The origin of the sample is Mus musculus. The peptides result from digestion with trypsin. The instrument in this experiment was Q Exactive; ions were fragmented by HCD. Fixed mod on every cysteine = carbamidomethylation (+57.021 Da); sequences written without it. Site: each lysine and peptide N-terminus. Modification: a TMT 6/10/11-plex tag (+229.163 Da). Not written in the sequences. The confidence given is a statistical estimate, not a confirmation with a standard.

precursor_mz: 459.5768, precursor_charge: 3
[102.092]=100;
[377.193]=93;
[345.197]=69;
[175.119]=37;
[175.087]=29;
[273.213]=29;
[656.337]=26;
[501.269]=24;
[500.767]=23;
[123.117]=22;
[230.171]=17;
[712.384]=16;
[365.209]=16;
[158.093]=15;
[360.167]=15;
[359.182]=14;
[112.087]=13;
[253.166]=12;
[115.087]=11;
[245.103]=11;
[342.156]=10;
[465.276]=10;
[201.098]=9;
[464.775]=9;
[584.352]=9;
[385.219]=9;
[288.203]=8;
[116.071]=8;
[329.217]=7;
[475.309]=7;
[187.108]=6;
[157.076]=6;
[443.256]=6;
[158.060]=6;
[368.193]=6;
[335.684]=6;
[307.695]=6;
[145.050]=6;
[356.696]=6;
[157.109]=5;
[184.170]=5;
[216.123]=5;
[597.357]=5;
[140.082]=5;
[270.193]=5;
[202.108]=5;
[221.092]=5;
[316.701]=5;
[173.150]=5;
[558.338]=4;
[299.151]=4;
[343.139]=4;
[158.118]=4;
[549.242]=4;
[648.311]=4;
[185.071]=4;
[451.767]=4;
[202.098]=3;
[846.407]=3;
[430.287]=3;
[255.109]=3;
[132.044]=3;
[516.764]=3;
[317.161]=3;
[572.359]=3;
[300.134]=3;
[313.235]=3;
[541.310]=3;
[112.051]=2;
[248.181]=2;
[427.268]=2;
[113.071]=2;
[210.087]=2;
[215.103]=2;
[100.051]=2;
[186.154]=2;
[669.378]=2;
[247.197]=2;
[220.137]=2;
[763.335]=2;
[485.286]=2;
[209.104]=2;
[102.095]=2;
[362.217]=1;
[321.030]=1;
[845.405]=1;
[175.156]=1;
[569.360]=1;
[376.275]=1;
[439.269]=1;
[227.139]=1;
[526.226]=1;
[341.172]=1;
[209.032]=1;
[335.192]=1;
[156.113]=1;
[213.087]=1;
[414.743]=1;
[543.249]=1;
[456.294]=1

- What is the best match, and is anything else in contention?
  DLRDVGDW[Oxidation]R
Confidence: 90%

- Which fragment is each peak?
  112.087	imm. R-NH3
157.109	y1-H2O
158.093	y1-NH3
175.119	y1
230.171	intact tag
307.695	b3(2+)
345.197	b1
356.696	b4-NH3(2+)
359.182	y2-H2O
360.167	y2-NH3
365.209	b4(2+)
377.193	y2
385.219	internal-LRD
414.743	b5(2+)
430.287	a2
443.256	b6(2+)
500.767	b7(2+)
501.269	b7(2+)+i
516.764	y8(2+)
549.242	y4
597.357	b3-NH3
648.311	y5
712.384	b4-NH3
763.335	y6

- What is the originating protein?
  Troponin I, fast skeletal muscle (Tnni2, P13412), residues 154 to 162.

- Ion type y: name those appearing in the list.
  y1, y2, y4, y5, y6 and y8.